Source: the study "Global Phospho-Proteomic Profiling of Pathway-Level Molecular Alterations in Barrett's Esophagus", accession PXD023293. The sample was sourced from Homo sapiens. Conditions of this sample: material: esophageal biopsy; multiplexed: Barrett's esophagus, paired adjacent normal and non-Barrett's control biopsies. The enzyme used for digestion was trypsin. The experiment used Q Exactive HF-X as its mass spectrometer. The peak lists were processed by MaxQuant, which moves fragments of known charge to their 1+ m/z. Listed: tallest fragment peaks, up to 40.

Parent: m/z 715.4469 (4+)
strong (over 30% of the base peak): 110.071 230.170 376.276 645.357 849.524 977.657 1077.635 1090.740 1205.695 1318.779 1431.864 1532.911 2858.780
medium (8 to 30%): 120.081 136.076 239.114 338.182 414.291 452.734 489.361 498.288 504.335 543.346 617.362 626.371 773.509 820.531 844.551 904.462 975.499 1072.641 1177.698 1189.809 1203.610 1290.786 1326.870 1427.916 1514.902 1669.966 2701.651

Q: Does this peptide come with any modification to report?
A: Yes, report a TMT 6/10/11-plex tag on the N-terminus, a TMT 6/10/11-plex tag on K1, a TMT 6/10/11-plex tag on K15 and a TMT 6/10/11-plex tag on K16.

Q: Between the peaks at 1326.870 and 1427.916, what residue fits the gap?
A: gap=101.046; residue=threonine (T); residue mass=101.048

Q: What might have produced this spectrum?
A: [TMT6plex]-K[TMT6plex]FDLDQLITHVLPFK[TMT6plex]K[TMT6plex]
Match probability: 0.99
Close rivals: none in contention

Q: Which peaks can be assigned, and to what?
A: 977.66 -> y4 | 1077.64 -> b5 | 110.07 -> imm(H) | 1205.70 -> b6 | 1318.78 -> b7 | 230.17 -> intact tag | 2858.78 -> p | 1090.74 -> y5 | 376.28 -> y1 | 849.52 -> b3 | 1532.91 -> b9 | 1431.86 -> b8 | 1189.81 -> y6 | 1514.90 -> b9-H2O | 1427.92 -> y8 | 120.08 -> imm(F) | 1326.87 -> y7 | 1177.70 -> a6 | 1669.97 -> b10 | 338.18 -> internal-THV | 239.11 -> internal-TH | 1290.79 -> a7

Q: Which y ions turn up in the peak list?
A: y1, y4, y5, y6, y7 and y8.